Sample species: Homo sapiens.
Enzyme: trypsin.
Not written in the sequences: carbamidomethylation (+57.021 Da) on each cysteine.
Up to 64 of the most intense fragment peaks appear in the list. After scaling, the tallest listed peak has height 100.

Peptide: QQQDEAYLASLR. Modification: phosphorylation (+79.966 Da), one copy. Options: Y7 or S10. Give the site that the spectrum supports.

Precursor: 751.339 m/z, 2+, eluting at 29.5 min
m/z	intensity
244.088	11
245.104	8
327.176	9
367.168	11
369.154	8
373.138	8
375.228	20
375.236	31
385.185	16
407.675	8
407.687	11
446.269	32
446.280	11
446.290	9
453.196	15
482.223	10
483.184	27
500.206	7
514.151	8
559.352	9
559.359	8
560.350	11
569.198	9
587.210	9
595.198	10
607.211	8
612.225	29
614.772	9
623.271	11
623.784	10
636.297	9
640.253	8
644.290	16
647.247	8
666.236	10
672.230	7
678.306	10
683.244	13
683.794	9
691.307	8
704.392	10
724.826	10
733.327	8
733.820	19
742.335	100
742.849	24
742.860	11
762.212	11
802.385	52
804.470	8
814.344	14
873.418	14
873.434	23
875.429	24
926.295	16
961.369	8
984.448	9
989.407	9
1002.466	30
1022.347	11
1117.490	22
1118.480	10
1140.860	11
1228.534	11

The modification lies on Y7, hence QQQDEAY[+79.9663]LASLR. The ions y3 at 375.236, y4 at 446.269 and y5 at 559.359 fit Y7 and not S10.

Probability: 99%
Explained peaks:
367.168  b3-18
375.236  y3
385.185  b3
446.269  y4
483.184  b4-17
500.206  b4
559.359  y5
612.225  b5-17
614.772  y10-17^2
623.271  y10^2
678.306  y11-18^2
742.335  precursor-18^2
802.385  y6
873.418  y7
926.295  b7-17
984.448  y8-18
1002.466  y8
1117.490  y9
1228.534  y10-17